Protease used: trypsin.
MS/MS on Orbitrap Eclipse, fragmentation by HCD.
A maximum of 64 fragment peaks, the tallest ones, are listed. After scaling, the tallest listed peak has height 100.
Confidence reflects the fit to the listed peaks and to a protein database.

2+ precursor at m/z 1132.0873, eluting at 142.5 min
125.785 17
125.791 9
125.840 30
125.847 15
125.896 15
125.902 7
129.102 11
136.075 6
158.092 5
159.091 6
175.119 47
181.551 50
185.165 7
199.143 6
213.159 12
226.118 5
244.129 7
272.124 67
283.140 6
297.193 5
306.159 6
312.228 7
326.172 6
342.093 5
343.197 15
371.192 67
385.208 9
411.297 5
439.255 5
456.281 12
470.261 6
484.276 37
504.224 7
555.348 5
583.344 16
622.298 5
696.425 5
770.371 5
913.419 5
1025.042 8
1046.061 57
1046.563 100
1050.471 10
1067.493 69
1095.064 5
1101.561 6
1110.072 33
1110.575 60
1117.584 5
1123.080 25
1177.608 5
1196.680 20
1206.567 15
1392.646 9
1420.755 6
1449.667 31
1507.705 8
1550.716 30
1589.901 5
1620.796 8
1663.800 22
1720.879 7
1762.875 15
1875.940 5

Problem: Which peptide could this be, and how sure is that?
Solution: GDVVIVLTGWRPGSGFTNTMR
Match probability: 99%

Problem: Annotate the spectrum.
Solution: 175.119 = y1; 306.159 = y2; 622.298 = y5; 913.419 = y8; 1067.493 = y10; 1046.061 = y19++; 272.124 = b3; 371.192 = b4; 484.276 = b5; 583.344 = b6; 696.425 = b7; 1196.680 = b11; 158.092 = y1-NH3; 504.224 = y4-NH3; 1050.471 = y10-NH3; 1206.567 = y11-NH3; 1392.646 = y12-NH3; 1449.667 = y13-NH3; 1550.716 = y14-NH3; 1663.800 = y15-NH3; 1762.875 = y16-NH3; 1875.940 = y17-NH3; 1095.064 = y20-NH3++; 1420.755 = b14-NH3; 244.129 = a3; 343.197 = a4; 456.281 = a5; 555.348 = a6; 1123.080 = precursor-H2O++; 185.165 = int VI-CO; 199.143 = int VV; 213.159 = int VI; 312.228 = int VVI; 411.297 = int VVIV; 159.091 = immonium W; 1046.563 = y19++ isotope